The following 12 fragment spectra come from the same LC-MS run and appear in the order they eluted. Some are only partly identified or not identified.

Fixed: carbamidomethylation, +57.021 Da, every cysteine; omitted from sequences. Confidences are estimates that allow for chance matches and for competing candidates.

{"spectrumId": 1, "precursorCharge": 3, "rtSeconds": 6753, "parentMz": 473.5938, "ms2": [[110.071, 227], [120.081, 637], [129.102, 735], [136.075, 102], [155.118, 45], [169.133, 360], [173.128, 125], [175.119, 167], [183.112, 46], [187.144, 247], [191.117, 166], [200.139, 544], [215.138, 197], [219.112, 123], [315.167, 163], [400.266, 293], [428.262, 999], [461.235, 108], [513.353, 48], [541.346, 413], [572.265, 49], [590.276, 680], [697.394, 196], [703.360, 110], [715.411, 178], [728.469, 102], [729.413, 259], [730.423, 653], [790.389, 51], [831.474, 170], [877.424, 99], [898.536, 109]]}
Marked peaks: 461.24 -> y4, 590.28 -> y5 +E, 703.36 -> y6 +I, 790.39 -> y7 +S, 877.42 -> y8 +S, 428.26 -> b4, 541.35 -> b5 +L, 715.41 -> b7 +SS, 129.10 -> y1-18, 315.17 -> y3-17, 572.27 -> y5-18, 697.39 -> b7-18, 400.27 -> a4, 513.35 -> a5
Putative IDs:
1) RASILSSIEEQGK via the M+1 peak, probability 99%
Neutral mass: 1417.760 Da (M+1 peak) | Stretches of unproven order: R1-I4, E10-K13

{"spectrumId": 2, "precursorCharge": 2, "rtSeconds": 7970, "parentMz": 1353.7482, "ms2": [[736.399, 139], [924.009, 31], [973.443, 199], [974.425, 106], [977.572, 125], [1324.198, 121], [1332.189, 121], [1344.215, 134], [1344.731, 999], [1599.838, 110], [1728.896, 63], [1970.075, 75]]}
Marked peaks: 736.40 -> y7, 977.57 -> y9 +LK, 1599.84 -> b14, 1728.90 -> b15 +E, 1970.08 -> b17 +LK, 1344.22 -> precursor-18(2+)
Putative IDs:
1) VWIFKGEVIGGRQEELKPQAPAPR via the M+1 peak, probability 60%
2) another sequence or form, probability 40%
Neutral mass: 2705.482 Da (M+1 peak)

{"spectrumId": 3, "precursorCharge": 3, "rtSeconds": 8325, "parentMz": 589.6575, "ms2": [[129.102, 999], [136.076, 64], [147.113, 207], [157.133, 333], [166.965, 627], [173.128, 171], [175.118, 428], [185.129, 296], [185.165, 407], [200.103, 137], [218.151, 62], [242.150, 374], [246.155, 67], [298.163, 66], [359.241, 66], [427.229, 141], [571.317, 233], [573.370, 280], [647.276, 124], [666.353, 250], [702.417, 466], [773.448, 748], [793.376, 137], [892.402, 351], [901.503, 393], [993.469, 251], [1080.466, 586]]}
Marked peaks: 175.12 -> y1 +R, 246.16 -> y2 +A, 359.24 -> y3 +I, 573.37 -> y5 +TL, 702.42 -> y6 +E, 773.45 -> y7 +A, 901.50 -> y8 +Q, 242.15 -> b2 +LQ, 427.23 -> b4 +AN, 666.35 -> b7 +PAA
Putative IDs:
1) LQANPAAAQQAETLIAR via the M+1 peak, probability 99%
Neutral mass: 1765.951 Da (M+1 peak) | Stretches of unproven order: L1-Q2, A3-N4, P5-A7, A8-Q9, T13-L14

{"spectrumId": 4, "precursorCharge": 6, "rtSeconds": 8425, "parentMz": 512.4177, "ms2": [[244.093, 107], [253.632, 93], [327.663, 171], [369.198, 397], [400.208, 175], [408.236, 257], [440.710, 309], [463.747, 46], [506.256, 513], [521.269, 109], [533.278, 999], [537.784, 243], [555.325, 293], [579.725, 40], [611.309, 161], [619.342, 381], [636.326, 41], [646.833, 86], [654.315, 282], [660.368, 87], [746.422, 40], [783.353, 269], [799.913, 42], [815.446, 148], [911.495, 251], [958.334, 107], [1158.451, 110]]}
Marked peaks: 369.20 -> y3 +HGR, 506.26 -> y4 +H, 253.63 -> y4(2+), 619.34 -> y5 +L, 408.24 -> y7(2+) +PV, 533.28 -> y14(3+), 1158.45 -> b10, 579.73 -> b10(2+), 463.75 -> y8-18(2+), 521.27 -> y9-18(2+), 654.32 -> internal PGRDID
Putative IDs:
1) SIMDMEHGEQISIPGRDIDEPVLHHGR via the M+1 peak, probability 60%
2) another sequence or form, probability 40%
Neutral mass: 3068.463 Da (M+1 peak)

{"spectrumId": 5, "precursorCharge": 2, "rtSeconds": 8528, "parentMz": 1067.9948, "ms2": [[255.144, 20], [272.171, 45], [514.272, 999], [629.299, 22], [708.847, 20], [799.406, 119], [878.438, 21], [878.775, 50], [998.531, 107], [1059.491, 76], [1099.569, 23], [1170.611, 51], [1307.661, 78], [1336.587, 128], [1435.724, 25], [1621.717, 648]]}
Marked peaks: 272.17 -> y2 +PR, 514.27 -> y5 +GAN, 629.30 -> y6 +N[Deamidated], 799.41 -> y8 +VA, 708.85 -> y13(2+), 1336.59 -> b11, 1621.72 -> b14 +VAN[Deamidated], 255.14 -> y2-17, 1059.49 -> precursor-17(2+)
Putative IDs:
1) SMEEIEQFRADVAN[Deamidated]GANPR, probability 90%
Neutral mass: 2133.975 Da | Stretches of unproven order: S1-E6, Q7-D11, V12-A13, G15-N17, P18-R19

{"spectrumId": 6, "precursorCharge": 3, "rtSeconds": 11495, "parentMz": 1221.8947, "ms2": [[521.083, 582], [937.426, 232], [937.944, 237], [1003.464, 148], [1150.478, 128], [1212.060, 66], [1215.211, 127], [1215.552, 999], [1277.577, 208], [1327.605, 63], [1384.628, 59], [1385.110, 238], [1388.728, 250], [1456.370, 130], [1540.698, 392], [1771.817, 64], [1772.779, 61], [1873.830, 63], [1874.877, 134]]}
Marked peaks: 1150.48 -> y10, 1540.70 -> y14, 1873.83 -> y17 +PHV, 937.43 -> y17(2+), 1277.58 -> y23(2+), 1384.63 -> y25(2+) +DV, 1003.46 -> b18-17(2+), 1212.06 -> b22-18(2+), 1327.61 -> b24-18(2+), 1215.21 -> precursor-18(3+), 1215.55 -> precursor-17(3+)
Putative IDs:
1) QYGVDAFIDVHGDEEIPHVFTAACEGNPGYTPR via the M+2 peak, probability 60%
2) another sequence or form, probability 40%
Neutral mass: 3662.662 Da (M+2 peak)

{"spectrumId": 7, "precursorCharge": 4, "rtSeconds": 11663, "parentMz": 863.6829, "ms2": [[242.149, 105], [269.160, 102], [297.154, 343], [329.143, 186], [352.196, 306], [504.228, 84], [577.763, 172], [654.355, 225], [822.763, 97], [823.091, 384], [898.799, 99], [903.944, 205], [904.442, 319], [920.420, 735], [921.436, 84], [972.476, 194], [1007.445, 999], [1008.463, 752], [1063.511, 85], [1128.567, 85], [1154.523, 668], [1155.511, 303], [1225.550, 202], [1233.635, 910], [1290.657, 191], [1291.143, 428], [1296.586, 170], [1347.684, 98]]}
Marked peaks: 920.42 -> y8, 1007.45 -> y9 +S, 504.23 -> y9(2+), 1154.52 -> y10 +F, 577.76 -> y10(2+), 1225.55 -> y11 +A, 1296.59 -> y12 +A, 903.94 -> y17(2+), 972.48 -> y18(2+) +H, 1128.57 -> y21(2+) +IQA, 1233.64 -> y23(2+) +PL, 822.76 -> y23(3+), 1290.66 -> y24(2+) +N, 297.15 -> b4, 1063.51 -> y20-17(2+), 269.16 -> a4, 242.15 -> internal IQ, 329.14 -> internal DNV, 823.09 -> y23(3+) isotope, 904.44 -> y17(2+) isotope
Putative IDs:
1) AGPAMDNVLNPLIQAHPATIQAAFSGSAEHYTR via the M+3 peak, probability 70%
2) AGPAMDNVLN[Deamidated]PLIQAHPATIQAAFSGSAEHYTR via the M+2 peak, probability 15%
3) another sequence or form, probability 15%
Either deamidation, or the instrument picked a heavier isotope.
Neutral mass: 3450.702 Da (M+3 peak)

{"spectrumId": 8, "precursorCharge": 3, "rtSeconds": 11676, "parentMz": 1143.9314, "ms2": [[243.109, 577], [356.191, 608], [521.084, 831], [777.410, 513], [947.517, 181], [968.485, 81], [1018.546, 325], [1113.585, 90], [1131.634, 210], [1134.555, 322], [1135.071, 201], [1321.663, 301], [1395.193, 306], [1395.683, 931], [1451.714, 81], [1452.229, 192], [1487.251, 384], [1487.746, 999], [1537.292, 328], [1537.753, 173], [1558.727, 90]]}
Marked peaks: 1321.66 -> y23(2+), 1395.19 -> y24(2+) +F, 1451.71 -> y25(2+) +L, 1487.25 -> y26(2+) +A, 243.11 -> b2 +NQ, 356.19 -> b3 +L, 1134.56 -> y20-17(2+), 1395.68 -> y24(2+) isotope, 1487.75 -> y26(2+) isotope
Putative IDs:
1) NQLVALFTQQTVDSMSNVEAKEHLRQEALK via the M+2 peak, probability 55%
2) another sequence or form, probability 45%
Neutral mass: 3428.772 Da (M+2 peak)

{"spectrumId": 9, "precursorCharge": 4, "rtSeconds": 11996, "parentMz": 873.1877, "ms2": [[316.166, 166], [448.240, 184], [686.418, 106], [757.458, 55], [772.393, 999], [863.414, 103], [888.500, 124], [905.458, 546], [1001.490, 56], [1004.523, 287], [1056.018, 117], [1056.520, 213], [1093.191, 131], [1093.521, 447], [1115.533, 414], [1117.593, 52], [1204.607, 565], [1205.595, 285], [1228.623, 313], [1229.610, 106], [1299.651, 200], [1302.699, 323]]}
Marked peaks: 686.42 -> y6, 757.46 -> y7 +A, 888.50 -> y8 +M, 1056.02 -> y20(2+), 1093.19 -> y31(3+), 1056.52 -> y20(2+) isotope, 1093.52 -> y31(3+) isotope
Putative IDs:
1) LPPVMTGSHIDTQPTGGKFDGCFGVMAGLEVIR via the M+2 peak, probability 40%
2) LPPVMTGSHIDTQPTGGKFDGCFGVMAGLEVLR via the M+2 peak, probability 15%
3) another sequence or form, probability 45%
The I/L forms fit the peaks equally well.
Neutral mass: 3488.722 Da (M+2 peak)

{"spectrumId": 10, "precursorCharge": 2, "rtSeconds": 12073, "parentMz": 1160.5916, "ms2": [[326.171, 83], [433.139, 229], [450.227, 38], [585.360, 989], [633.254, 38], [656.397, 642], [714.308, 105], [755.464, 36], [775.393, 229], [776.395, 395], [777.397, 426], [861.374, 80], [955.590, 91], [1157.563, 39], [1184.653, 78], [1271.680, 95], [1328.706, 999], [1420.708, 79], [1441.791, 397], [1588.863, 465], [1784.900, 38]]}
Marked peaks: 585.36 -> y5, 656.40 -> y6 +A, 755.46 -> y7 +V, 955.59 -> y9 +SL, 1184.65 -> y11 +NN[Deamidated], 1271.68 -> y12 +S, 1328.71 -> y13 +G, 1441.79 -> y14 +I, 1588.86 -> y15 +F, 633.25 -> b6, 714.31 -> b7-18, 861.37 -> b8-18, 326.17 -> internal PVE, 433.14 -> internal MGED
Putative IDs:
1) TVMGEDVFIGSNN[Deamidated]SLVAPVEIK, probability 50%
2) TVMGEDVFIGSN[Deamidated]NSLVAPVEIK, probability 40%
The site of the modification is ambiguous.
Neutral mass: 2319.169 Da

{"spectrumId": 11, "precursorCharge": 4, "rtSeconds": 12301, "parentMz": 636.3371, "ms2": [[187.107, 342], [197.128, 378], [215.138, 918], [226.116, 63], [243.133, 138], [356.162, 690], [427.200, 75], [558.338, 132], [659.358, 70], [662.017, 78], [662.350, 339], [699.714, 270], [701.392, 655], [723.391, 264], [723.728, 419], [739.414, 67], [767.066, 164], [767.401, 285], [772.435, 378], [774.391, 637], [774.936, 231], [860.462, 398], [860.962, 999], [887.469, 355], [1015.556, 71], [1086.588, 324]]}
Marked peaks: 701.39 -> y6, 772.44 -> y7 +A, 1015.56 -> y9 +DK, 1086.59 -> y10 +A, 662.02 -> y18(3+), 699.71 -> y19(3+) +L, 723.39 -> y20(3+) +A, 767.07 -> y21(3+) +M, 243.13 -> b2 +EI, 356.16 -> b3-18, 427.20 -> b4-18, 215.14 -> a2, 662.35 -> y18(3+) isotope, 723.73 -> y20(3+) isotope, 767.40 -> y21(3+) isotope
Putative IDs:
1) EIMALADRANAWIADKAPWSLAK via the M+1 peak, probability 85%
2) another sequence or form, probability 15%
Neutral mass: 2541.319 Da (M+1 peak) | Stretches of unproven order: E1-I2, A6-I13, D15-K16, P18-K23

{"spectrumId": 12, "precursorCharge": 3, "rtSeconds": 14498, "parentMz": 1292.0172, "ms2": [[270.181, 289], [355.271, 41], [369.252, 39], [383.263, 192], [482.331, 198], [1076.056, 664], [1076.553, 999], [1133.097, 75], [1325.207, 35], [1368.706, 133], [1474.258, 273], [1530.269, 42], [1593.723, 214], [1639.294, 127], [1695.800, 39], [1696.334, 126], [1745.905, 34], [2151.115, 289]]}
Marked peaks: 2151.12 -> y19, 1076.06 -> y19(2+), 1474.26 -> y27(2+), 1639.29 -> y30(2+) +SDQ, 270.18 -> b3 +IVG, 383.26 -> b4 +I, 482.33 -> b5 +V, 355.27 -> a4, 369.25 -> internal VGIV, 1076.55 -> y19(2+) isotope
Putative IDs:
1) IVGIVISDQPDSPSTVLPPDDETQGIADHLINFLKK via the M+2 peak, probability 55%
2) another sequence or form, probability 45%
Neutral mass: 3873.030 Da (M+2 peak)

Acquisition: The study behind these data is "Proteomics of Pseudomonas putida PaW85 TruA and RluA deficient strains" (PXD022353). The material is from Pseudomonas putida KT2440. Sample details: strain: PaW85 (KT2440 isogenic); material: whole cells; genotype: wild type; medium: M9 glucose + casamino acids; time: mid-log phase. Digest: trypsin. The spectra were recorded on LTQ Orbitrap XL.